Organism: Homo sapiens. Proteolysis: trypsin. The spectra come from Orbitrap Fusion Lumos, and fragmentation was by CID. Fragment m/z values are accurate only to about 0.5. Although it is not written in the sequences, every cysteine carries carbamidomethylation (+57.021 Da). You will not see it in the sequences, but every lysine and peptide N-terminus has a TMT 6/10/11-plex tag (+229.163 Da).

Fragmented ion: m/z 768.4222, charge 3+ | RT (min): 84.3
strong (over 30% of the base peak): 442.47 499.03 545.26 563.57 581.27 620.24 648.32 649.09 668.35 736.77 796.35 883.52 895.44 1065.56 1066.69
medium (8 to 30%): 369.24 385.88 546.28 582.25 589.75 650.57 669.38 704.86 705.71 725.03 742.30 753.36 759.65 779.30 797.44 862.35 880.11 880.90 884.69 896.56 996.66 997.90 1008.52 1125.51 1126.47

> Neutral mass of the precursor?
The m/z less the proton mass (1.00728), all multiplied by 3, is 2302.245 Da.

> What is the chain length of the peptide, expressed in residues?
19 amino acid residues.

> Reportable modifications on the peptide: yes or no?
No modifications to list.

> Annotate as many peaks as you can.
369.24 [y3 +GHR]; 581.27 [y5 +PD]; 668.35 [y6 +S]; 796.35 [y7 +Q]; 895.44 [y8 +V]; 1008.52 [y9 +L]; 1065.56 [y10 +G]; 589.75 [y11 2+ +L]; 880.11 [y16 2+]; 545.26 [b3 +VTD]; 385.88 [b5 2+ +PQ]; 883.52 [b6 +L]; 1125.51 [b8 +LE]; 620.24 [b9 2+ +L]; 648.32 [b10 2+ +G]; 704.86 [b11 2+ +L]; 862.35 [b14 2+ +VQS]; 779.30 [y7-NH3]; 753.36 [b5-NH3]; 996.66 [b7 or b17 2+]; 546.28 [b3 isotope]; 582.25 [y5 isotope]; 669.38 [y6 isotope]; 797.44 [y7 isotope]; 896.56 [y8 isotope]

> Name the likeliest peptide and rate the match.
VTDPQLLELGLVQSPDGHR (very high)

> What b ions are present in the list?
b3, b5, b6, b8, b9, b10, b11 and b14.

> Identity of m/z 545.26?
The peak at m/z 545.26 is assigned to b3, which represents the first 3 residues (VTD), charge 1+.